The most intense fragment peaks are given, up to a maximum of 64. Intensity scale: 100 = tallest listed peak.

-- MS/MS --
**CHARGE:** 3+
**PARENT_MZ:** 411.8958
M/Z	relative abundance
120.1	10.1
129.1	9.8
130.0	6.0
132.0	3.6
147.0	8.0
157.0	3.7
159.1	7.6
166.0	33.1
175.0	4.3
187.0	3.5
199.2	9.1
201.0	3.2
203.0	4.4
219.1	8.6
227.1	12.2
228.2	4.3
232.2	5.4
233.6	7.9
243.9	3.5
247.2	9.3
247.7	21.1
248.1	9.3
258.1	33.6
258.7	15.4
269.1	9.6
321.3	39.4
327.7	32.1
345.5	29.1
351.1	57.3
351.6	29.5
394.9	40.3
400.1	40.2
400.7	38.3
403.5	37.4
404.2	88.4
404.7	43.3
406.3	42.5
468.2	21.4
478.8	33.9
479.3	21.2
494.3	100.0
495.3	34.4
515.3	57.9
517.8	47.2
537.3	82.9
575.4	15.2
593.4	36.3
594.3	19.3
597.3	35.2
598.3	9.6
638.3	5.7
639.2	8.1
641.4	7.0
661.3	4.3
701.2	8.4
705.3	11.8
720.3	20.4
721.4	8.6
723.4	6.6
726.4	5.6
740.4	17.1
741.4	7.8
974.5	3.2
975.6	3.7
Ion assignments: y4 or b4 494.3, p-H2O(3+) 406.3, b5(2+) 321.3, y5 593.4, y6 or b6 740.4, y5-H2O 575.4, immonium F 120.1, a1 or y1-H2O 129.1, y1 147.0, b5 641.4, b8 974.5
Top hit: RAEHFVSFLK (prob. 0.99)
Chemical formula: C58H88N16O14 | Matched intensity: 21% | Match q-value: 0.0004 | Taxon: Saccharomyces cerevisiae | Order not shown by the fragments: R1-F5, V6-F8

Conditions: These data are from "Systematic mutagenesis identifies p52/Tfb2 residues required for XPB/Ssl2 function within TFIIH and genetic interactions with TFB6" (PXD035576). The sample originates from Saccharomyces cerevisiae. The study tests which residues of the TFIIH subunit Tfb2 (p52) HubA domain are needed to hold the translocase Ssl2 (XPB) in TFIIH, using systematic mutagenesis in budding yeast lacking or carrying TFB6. The protein sample was treated with trypsin for digestion. These spectra were measured on Orbitrap Eclipse. Fragment masses are of low resolution, good to about 0.5 m/z.